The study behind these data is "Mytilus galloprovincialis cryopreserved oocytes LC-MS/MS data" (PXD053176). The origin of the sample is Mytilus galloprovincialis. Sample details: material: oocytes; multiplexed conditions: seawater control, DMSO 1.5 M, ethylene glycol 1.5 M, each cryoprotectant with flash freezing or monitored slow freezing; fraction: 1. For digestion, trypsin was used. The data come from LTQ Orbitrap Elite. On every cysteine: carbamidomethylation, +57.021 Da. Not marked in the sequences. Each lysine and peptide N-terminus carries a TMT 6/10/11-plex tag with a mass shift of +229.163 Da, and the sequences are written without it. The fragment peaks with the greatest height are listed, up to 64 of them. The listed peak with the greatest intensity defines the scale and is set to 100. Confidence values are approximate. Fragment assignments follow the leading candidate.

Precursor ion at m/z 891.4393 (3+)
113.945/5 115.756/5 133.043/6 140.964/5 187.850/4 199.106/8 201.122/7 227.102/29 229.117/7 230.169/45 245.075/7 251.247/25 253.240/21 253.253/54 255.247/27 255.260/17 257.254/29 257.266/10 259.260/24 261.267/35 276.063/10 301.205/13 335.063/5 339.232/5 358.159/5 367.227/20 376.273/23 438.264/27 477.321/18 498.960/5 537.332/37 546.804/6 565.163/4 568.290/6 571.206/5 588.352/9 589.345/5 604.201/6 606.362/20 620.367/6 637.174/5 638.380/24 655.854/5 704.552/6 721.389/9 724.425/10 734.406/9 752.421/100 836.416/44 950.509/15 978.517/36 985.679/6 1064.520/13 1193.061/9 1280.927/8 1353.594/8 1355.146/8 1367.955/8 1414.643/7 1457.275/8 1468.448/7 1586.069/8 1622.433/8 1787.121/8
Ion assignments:
133.043 imm. C(cam)
199.106 PE-CO internal
201.122 VT internal
227.102 PE internal
229.117 LD internal
230.169 cleaved tag
245.075 DE internal
276.063 CD internal
339.232 a1
358.159 LDE internal
367.227 b1
376.273 y1
438.264 b2
477.321 y2
537.332 b3
568.290 PEILD internal
588.352 y3-H2O
606.362 y3
620.367 b4-H2O
638.380 b4
721.389 y4
724.425 a5
734.406 b5-H2O
752.421 b5
836.416 y5
978.517 b7
1064.520 y7
1353.594 y9
What it could be:
1. HAVTNPEILDECDIDDETK | very strong
Modified residues: only the fixed ones | Molecular formula: C107[13C]8H184N26[15N]2O42S | Monoisotopic mass: 2671.3053 Da | Share of listed intensity explained: 56% | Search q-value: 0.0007 | Protein match: Eukaryotic translation initiation factor 2 subunit 1 (MGAL_10B055447, A0A8B6DKW8) | Protein's organism: Mytilus galloprovincialis | Stretches of unproven order: P6-E7, I8-D10, E11-C12, D13-I14